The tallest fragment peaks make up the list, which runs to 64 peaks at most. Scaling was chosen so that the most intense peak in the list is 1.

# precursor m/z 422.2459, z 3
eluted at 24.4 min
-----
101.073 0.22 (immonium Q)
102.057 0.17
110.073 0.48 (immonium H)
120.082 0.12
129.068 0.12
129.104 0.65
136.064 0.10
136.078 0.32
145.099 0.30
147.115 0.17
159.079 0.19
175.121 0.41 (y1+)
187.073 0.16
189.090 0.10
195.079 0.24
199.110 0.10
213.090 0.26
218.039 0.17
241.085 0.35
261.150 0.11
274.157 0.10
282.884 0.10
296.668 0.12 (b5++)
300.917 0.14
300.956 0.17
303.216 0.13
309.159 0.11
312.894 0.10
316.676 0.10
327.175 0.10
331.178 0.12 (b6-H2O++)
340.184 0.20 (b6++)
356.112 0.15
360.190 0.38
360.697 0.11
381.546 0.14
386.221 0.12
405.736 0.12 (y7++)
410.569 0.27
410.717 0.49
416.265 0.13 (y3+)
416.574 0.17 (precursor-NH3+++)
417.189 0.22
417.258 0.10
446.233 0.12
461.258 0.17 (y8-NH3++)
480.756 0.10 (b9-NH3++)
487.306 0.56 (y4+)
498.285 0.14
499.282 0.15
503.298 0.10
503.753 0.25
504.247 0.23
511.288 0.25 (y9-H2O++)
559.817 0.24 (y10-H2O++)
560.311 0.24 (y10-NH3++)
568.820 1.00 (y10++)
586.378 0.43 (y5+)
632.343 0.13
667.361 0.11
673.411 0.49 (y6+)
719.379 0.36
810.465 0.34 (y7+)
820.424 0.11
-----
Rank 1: KPTQHSVAQLR, 99%
Theoretical neutral mass: 1263.7048 Da; Precursor mass error: +8.8 ppm; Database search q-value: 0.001; Observed mass: 1263.716 Da; Cleavage: one end was not made by the enzyme

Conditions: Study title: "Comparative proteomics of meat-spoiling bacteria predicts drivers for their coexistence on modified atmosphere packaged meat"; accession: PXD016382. Conditions of this sample: material: bacterial cells; medium: meat simulation medium; time: exponential growth phase. Digestion of the proteins employed trypsin. Acquisition details: instrument Q Exactive HF-X, fragmentation HCD.